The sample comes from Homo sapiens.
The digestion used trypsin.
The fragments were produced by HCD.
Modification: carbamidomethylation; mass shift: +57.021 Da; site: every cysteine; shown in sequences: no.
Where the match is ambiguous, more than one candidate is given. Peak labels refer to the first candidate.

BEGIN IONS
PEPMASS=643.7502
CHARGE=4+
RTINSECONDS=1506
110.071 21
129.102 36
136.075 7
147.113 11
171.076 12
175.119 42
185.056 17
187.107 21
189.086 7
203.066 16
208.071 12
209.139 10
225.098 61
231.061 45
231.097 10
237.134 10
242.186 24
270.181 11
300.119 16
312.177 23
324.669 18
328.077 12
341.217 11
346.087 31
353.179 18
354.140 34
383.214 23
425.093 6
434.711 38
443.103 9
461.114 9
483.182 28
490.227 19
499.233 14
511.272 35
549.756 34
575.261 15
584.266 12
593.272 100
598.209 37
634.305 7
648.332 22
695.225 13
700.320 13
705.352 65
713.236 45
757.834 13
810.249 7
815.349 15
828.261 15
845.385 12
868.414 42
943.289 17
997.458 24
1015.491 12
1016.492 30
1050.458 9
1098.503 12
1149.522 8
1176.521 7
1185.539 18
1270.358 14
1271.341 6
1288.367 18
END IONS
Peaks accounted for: y1 +R (175.119), y2 +H (312.177), y3 +A (383.214), y4 +Q (511.272), y5 +H (648.332), y5++ (324.669), y6 +G (705.352), y6++ (353.179), y7 +Y (868.414), y7++ (434.711), y8 +E (997.458), y8++ (499.233), y9 +T (1098.503), y9++ (549.756), y10 +S (1185.539), y10++ (593.272), y12++ +DV (700.320), y13++ +D (757.834), y14++ +D (815.349), b2 +SH (225.098), b3 +E (354.140), b4 +E (483.182), b5 +D (598.209), b6 +D (713.236), b7 +N[Deamidated] (828.261), b8 +D (943.289), b11 +DDD (1288.367), y8-H2O++ (490.227), y10-H2O++ (584.266), b6-H2O (695.225), b7-H2O (810.249), b11-H2O (1270.358), b11-NH3 (1271.341), internal ST-H2O (171.076), internal VS (187.107), internal ST (189.086), internal DD-CO (203.066), internal DD (231.061), internal TE (231.097), internal DDN[Deamidated] (346.087), internal DDN[Deamidated]D (461.114), immonium H (110.071), immonium Y (136.075)
Rank 1: SHEEDDN[Deamidated]DDDDVSTEYGHQAHR, probability 0.99
Molecular formula: C101H142N32O48
Calculated monoisotopic mass: 2570.9654 Da
Matched intensity: 79%
Bonds covered: 20 of 21
Protein: Sarcoplasmic reticulum histidine-rich calcium-binding protein (HRC, P23327)
Species: Homo sapiens
Observed mass: 2570.972 Da
Residues whose order the peaks leave open: S1-H2